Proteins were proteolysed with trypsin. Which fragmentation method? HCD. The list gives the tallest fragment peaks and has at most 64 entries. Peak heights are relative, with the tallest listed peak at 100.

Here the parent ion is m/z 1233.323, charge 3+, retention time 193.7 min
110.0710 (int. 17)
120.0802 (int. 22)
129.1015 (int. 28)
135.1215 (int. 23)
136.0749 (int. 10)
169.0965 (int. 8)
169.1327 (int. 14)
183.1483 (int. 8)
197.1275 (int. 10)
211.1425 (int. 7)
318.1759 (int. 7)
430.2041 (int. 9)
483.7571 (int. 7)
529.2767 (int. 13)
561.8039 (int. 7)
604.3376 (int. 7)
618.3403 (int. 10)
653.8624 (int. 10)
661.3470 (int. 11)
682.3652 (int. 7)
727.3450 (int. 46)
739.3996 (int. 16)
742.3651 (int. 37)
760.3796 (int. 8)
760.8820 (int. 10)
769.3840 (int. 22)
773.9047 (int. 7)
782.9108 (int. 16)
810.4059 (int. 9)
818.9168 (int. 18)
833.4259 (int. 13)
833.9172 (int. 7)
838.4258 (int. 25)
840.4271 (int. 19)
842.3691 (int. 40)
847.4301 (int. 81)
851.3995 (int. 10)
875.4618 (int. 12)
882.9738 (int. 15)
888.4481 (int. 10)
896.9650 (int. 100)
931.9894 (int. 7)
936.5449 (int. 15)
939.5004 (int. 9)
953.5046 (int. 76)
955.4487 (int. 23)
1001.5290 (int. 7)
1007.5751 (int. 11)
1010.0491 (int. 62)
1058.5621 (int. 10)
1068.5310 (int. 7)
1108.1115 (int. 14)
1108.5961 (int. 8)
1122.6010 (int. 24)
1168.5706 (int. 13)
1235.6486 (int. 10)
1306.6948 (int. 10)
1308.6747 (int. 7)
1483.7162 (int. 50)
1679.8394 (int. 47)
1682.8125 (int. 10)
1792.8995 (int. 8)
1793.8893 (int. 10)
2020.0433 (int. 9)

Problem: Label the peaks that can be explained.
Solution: {"318.1759": "y3", "727.3450": "y8", "842.3691": "y9", "955.4487": "y10", "1168.5706": "y12", "1483.7162": "y15", "742.3651": "y15(2+)", "1679.8394": "y17", "840.4271": "y17(2+)", "936.5449": "b8", "1007.5751": "b9", "1122.6010": "b10", "561.8039": "b10(2+)", "618.3403": "b11(2+)", "653.8624": "b12(2+)", "682.3652": "b13(2+)", "739.3996": "b14(2+)", "782.9108": "b15(2+)", "847.4301": "b16(2+)", "896.9650": "b17(2+)", "953.5046": "b18(2+)", "1010.0491": "b19(2+)", "1058.5621": "b20(2+)", "1108.1115": "b21(2+)", "773.9047": "b15-18(2+)", "838.4258": "b16-18(2+)", "888.4481": "b17-17(2+)", "1001.5290": "b19-17(2+)", "129.1015": "a2", "169.0965": "int. PA", "169.1327": "int. VP-28", "183.1483": "int. PL-28", "197.1275": "int. VP", "211.1425": "int. PL", "430.2041": "int. PAFN", "529.2767": "int. PAFNV", "110.0710": "imm H", "120.0802": "imm F", "136.0749": "imm Y"}

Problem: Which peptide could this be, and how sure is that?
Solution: {"GVPLYRHIADLAGNSEVILPVPAFNVIN(+0.98)GGSHAGNK": "very strong, 99%"}